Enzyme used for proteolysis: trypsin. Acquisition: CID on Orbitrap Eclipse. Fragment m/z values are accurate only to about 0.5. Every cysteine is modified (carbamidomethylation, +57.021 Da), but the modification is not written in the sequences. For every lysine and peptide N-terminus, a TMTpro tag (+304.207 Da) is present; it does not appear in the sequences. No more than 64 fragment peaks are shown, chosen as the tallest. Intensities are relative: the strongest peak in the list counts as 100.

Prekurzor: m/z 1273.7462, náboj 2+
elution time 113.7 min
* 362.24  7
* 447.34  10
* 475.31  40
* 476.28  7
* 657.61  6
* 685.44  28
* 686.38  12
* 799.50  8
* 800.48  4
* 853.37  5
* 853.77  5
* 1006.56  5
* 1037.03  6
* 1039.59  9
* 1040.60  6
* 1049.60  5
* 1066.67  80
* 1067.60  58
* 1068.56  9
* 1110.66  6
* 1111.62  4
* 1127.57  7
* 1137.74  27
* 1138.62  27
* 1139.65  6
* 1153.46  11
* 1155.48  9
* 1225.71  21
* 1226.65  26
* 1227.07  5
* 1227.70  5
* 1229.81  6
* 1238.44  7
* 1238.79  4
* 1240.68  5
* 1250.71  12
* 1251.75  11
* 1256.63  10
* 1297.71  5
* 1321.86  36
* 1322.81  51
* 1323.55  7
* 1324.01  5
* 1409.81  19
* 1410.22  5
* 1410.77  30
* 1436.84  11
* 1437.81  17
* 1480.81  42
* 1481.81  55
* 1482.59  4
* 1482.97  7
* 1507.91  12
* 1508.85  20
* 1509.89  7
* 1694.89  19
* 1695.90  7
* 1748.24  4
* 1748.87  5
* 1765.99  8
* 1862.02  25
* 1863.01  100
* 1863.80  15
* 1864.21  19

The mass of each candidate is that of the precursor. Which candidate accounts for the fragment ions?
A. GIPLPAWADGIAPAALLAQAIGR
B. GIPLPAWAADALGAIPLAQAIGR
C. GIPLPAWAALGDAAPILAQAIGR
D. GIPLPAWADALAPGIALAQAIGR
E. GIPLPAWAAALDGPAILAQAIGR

Option D, GIPLPAWADALAPGIALAQAIGR.

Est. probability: 99%
Peak identities:
m/z 799.50: y8
m/z 1066.67: y11
m/z 1137.74: y12
m/z 1250.71: y13
m/z 1321.86: y14
m/z 1436.84: y15
m/z 1507.91: y16
m/z 1862.02: y19
m/z 362.24: b1
m/z 475.31: b2
m/z 685.44: b4
m/z 1039.59: b7
m/z 1110.66: b8
m/z 1225.71: b9
m/z 1409.81: b11
m/z 1480.81: b12
m/z 1049.60: y11-NH3
m/z 447.34: a2
m/z 657.61: a4
m/z 476.28: b2 iso1
m/z 686.38: b4 iso1
m/z 800.48: y8 iso1
m/z 1040.60: b7 iso1
m/z 1067.60: y11 iso1
m/z 1111.62: b8 iso1
m/z 1251.75: y13 iso1